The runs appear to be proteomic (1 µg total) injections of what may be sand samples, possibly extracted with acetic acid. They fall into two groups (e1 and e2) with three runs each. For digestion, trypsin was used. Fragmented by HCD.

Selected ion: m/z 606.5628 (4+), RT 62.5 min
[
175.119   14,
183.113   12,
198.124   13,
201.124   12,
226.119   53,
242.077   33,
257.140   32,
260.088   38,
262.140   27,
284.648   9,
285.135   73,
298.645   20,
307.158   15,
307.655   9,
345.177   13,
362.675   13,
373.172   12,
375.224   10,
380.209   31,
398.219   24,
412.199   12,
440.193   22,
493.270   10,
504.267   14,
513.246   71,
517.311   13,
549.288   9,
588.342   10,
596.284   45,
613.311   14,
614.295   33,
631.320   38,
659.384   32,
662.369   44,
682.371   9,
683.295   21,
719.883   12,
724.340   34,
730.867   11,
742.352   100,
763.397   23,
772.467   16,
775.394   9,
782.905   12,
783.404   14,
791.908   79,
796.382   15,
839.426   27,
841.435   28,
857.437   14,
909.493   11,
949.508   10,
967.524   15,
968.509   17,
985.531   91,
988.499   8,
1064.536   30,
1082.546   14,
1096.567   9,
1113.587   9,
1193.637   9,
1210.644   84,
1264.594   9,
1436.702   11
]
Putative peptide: HFLDTQVGSDLPQPIRDELDK, 0.99
Precursor mass error: +3.8 ppm
Share of listed intensity explained: 70%
Backbone bonds with an ion: 16 of 20
Matched peaks:
[
175.119   14 <n/a>,
183.113   12 <n/a>,
198.124   13 <internal PQ-CO>,
201.124   12 <n/a>,
226.119   53 <internal PQ>,
242.077   33 <internal GSD-H2O>,
257.140   32 <a2>,
260.088   38 <internal GSD>,
262.140   27 <y2>,
284.648   9 <n/a>,
285.135   73 <b2>,
298.645   20 <b5-H2O^2+>,
307.158   15 <n/a>,
307.655   9 <n/a>,
345.177   13 <n/a>,
362.675   13 <b6-H2O^2+>,
373.172   12 <internal GSDL>,
375.224   10 <y3>,
380.209   31 <b3-H2O>,
398.219   24 <b3>,
412.199   12 <n/a>,
440.193   22 <n/a>,
493.270   10 <y8^2+>,
504.267   14 <y4>,
513.246   71 <b4>,
517.311   13 <n/a>,
549.288   9 <n/a>,
588.342   10 <n/a>,
596.284   45 <b5-H2O>,
613.311   14 <n/a>,
614.295   33 <b5>,
631.320   38 <n/a>,
659.384   32 <n/a>,
662.369   44 <y11^2+>,
682.371   9 <n/a>,
683.295   21 <n/a>,
719.883   12 <y12^2+>,
724.340   34 <b6-H2O>,
730.867   11 <n/a>,
742.352   100 <b6>,
763.397   23 <y13^2+>,
772.467   16 <n/a>,
775.394   9 <y6>,
782.905   12 <y14-H2O^2+>,
783.404   14 <y14-H2O^2+ isotope>,
791.908   79 <y14^2+>,
796.382   15 <n/a>,
839.426   27 <n/a>,
841.435   28 <n/a>,
857.437   14 <n/a>,
909.493   11 <n/a>,
949.508   10 <n/a>,
967.524   15 <y8-H2O>,
968.509   17 <y8-NH3>,
985.531   91 <y8>,
988.499   8 <n/a>,
1064.536   30 <n/a>,
1082.546   14 <n/a>,
1096.567   9 <y9-NH3>,
1113.587   9 <y9>,
1193.637   9 <n/a>,
1210.644   84 <y10>,
1264.594   9 <n/a>,
1436.702   11 <n/a>
]